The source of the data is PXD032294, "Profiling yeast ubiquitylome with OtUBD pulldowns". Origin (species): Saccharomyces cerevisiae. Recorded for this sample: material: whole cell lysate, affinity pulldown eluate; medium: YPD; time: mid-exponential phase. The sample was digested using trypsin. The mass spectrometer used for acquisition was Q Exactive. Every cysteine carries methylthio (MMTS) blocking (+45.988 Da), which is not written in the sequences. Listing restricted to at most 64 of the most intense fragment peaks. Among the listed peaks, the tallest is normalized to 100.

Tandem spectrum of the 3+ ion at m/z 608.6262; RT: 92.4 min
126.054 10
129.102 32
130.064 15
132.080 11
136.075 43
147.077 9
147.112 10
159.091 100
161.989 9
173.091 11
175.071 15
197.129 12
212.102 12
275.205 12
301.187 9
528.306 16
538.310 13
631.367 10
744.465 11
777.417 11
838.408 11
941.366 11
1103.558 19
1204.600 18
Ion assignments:
  147.112 y1
  275.205 y2
  631.367 y5
  744.465 y6
  1103.558 y9
  1204.600 y10
  175.071 b2
  129.102 y1-H2O
  147.077 a2
  173.091 internal-TA
  159.091 imm(W)
Top candidate: SSWSTATDDELQDIKK [0.90]
PTMs: none; Elemental formula: C77H122N20O31; Monoisotopic mass: 1822.8585 Da; Precursor error: -0.9 ppm; Matched intensity: 57%; Bond coverage: 7 of 15; Organism: Saccharomyces cerevisiae; Precursor neutral mass: 1822.857 Da